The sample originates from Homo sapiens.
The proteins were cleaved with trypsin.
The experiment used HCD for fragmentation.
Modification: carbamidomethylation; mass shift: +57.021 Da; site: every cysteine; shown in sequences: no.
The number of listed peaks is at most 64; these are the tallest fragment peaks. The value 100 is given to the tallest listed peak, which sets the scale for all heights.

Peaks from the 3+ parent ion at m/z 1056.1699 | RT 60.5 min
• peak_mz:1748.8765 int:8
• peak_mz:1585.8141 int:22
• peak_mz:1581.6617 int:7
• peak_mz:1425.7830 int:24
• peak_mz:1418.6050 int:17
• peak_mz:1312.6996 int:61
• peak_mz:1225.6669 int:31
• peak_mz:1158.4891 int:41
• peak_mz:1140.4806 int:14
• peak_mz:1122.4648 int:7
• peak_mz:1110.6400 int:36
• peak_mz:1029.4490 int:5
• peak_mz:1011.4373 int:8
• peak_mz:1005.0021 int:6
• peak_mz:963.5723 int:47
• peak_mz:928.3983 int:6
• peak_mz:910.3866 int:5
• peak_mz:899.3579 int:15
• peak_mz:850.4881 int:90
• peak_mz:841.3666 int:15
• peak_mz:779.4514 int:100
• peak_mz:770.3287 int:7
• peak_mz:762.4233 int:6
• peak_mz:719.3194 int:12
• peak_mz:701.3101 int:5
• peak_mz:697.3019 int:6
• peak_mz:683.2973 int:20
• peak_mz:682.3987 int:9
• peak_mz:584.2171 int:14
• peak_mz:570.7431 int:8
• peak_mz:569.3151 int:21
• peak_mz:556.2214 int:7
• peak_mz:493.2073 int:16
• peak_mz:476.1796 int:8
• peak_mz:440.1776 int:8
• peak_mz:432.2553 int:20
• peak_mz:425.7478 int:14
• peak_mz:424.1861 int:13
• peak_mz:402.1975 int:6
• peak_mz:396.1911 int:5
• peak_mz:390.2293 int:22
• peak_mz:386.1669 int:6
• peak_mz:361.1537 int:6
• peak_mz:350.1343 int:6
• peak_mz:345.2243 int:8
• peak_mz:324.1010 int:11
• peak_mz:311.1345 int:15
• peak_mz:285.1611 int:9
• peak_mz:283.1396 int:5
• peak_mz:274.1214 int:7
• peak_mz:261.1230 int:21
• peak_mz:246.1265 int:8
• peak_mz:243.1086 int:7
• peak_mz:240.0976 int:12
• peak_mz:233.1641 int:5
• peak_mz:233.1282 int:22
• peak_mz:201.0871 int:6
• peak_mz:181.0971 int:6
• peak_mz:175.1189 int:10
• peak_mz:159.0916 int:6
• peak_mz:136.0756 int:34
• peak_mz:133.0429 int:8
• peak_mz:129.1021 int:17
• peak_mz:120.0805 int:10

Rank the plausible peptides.
[Gln->pyro-Glu]-QQAEKDSASTEPYYCLSDFIAPLHSGIR
Est. probability: 99%
Runners-up: nothing close

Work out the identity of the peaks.
779.4514 y7, 850.4881 y8, 1312.6996 y12, 963.5723 y9, 1158.4891 b11, 1110.6400 y10, 136.0756 imm(Y), 1225.6669 y11, 1425.7830 y13, 1585.8141 y14, 233.1282 int PY-CO, 390.2293 y7^2, 261.1230 int PY, 569.3151 y5, 432.2553 y4, 683.2973 b6, 1418.6050 b13, 311.1345 b3, 841.3666 b8, 1140.4806 b11-H2O, 584.2171 int PYYC, 425.7478 y8^2, 424.1861 int PYY, 240.0976 b2, 324.1010 int YC, 175.1189 y1, 120.0805 imm(F), 285.1611 y5^2, 682.3987 y6, 440.1776 b4, 570.7431 b11-H2O^2, 476.1796 int CLSD, 1011.4373 b10-H2O, 246.1265 int CL-CO, 133.0429 imm(C(cam)), 345.2243 y3, 1748.8765 y15, 274.1214 int CL, 770.3287 b7, 1581.6617 b14, 762.4233 y7-NH3, 1005.0021 y17^2, 350.1343 int SDF, 201.0871 int AE, 697.3019 int PYYCL, 361.1537 int CLS, 928.3983 b9, 402.1975 int KDSA, 283.1396 a3, 1029.4490 b10, 910.3866 b9-H2O

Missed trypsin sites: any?
n = 1; after K5.